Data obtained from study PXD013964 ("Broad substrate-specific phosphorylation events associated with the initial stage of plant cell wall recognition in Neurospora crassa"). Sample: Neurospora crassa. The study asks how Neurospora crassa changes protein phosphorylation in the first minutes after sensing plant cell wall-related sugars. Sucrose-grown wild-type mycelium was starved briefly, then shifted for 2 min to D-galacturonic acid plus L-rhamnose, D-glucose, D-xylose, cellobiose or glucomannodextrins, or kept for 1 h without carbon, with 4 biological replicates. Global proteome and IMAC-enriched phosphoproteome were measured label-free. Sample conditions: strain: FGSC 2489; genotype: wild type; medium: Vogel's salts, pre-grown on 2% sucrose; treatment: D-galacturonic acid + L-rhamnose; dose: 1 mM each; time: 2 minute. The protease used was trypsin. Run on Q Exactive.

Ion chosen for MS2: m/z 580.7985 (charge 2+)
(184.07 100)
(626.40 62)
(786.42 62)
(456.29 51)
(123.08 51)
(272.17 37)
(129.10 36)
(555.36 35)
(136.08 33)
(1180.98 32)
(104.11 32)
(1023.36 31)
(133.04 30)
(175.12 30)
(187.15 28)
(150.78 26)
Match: ITC(+57.02)C(+57.02)AVAIPR - 99%
Mods: carbamidomethylation on C3 and carbamidomethylation on C4 | Molecular formula: C48H85N15O14S2 | Error: -1.5 ppm | Share of listed intensity explained: 50% | Cleavages seen: 6 of 9 | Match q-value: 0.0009 | Protein match: Pyruvate decarboxylase (cfp, P33287) | Position in protein: 137-146 | Organism: Neurospora crassa
Peak labels: y6 at 626.40 | y7 at 786.42 | y4 at 456.29 | y2 at 272.17 | y5 at 555.36 | imm(C(cam)) at 133.04 | y1 at 175.12 | a2 at 187.15